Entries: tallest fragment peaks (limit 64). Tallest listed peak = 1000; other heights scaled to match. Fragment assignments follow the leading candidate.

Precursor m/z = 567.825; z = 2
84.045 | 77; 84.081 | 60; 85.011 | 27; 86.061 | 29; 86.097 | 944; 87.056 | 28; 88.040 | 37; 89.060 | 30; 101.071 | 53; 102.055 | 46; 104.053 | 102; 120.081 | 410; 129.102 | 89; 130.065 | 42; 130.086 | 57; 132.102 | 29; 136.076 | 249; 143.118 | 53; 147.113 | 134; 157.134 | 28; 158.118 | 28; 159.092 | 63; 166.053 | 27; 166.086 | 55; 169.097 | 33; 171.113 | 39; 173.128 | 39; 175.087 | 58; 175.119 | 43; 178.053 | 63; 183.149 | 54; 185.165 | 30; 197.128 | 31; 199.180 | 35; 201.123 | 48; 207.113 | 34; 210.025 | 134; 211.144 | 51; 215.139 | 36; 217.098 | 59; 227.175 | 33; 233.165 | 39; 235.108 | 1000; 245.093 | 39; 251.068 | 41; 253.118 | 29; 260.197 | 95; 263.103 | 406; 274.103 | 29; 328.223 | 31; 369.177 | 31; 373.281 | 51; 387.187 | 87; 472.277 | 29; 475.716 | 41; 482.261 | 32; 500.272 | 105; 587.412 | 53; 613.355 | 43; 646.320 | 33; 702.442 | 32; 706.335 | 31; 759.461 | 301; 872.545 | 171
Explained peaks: 147.113 [y1], 260.197 [y2], 373.281 [y3], 587.412 [y5], 702.442 [y6], 759.461 [y7], 872.545 [y8], 263.103 [b2], 129.102 [y1-H2O], 130.086 [y1-NH3], 245.093 [b2-H2O], 88.040 [a1], 235.108 [a2], 143.118 [internal-LG-CO], 171.113 [internal-LG], 197.128 [internal-TL-H2O], 199.180 [internal-LI-CO], 215.139 [internal-TL], 227.175 [internal-LI], 274.103 [internal-GDT], 328.223 [internal-TLI], 387.187 [internal-LGDT], 84.081 [Imm-K-NH3], 86.097 [Imm-L/I], 120.081 [Imm-F]
Putative peptide: DFLGDTLIIK, 0.99
Modified residues: none; Matched intensity: 68%; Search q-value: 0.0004; Observed mass: 1133.635 Da; Order not fixed by the main ion series: D1-F2, T6-L7

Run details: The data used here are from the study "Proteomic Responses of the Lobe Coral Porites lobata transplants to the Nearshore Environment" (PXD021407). The sample comes from Porites lobata. Experimental condition: material: coral fragment; extract: host S9 post-mitochondrial protein fraction, tryptic digest. Digestion: trypsin. For these measurements the instrument was Q Exactive and fragmentation was done by HCD.